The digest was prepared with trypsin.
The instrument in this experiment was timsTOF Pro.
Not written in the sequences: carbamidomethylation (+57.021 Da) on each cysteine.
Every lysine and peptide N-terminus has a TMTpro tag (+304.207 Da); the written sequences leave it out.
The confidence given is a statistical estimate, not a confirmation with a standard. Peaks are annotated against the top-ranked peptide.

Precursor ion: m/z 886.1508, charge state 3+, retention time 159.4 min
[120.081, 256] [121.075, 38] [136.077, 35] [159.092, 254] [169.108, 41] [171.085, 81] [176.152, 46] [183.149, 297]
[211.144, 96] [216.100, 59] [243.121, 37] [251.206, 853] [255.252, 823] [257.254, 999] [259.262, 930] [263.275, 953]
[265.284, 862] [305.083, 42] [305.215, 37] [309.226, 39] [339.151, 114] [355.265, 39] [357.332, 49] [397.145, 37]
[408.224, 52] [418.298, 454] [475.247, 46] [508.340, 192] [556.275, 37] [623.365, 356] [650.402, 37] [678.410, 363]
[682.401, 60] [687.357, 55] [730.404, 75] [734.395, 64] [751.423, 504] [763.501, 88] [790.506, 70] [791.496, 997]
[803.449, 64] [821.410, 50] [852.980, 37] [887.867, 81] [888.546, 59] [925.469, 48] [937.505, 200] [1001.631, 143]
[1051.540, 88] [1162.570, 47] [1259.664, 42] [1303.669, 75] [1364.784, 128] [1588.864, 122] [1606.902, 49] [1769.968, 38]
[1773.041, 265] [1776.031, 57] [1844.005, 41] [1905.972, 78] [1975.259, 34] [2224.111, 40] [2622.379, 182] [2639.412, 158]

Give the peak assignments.
| m/z | ion |
|---|---|
| 508.340 | y2 +GK |
| 623.365 | y3 +D |
| 751.423 | y4 +Q |
| 937.505 | y5 +W |
| 1051.540 | y6 +N |
| 418.298 | b1 +I |
| 678.410 | b3 +PY |
| 791.496 | b4 +L |
| 888.546 | b5 +P |
| 1001.631 | b6 +I |
| 734.395 | y4-NH3 |
| 1162.570 | y7-NH3 |
| 1588.864 | b11-NH3 |
| 763.501 | a4 |
| 120.081 | imm. F |
| 136.077 | imm. Y |
| 159.092 | imm. W |
| 305.215 | tag ion |

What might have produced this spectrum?
IPYLPITNFNQNWQDGK
Assignment confidence: high

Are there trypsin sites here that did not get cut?
Missed cleavages: none.

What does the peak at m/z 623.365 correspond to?
m/z 623.365 represents y3, namely the last 3 residues (DGK), charge 1+.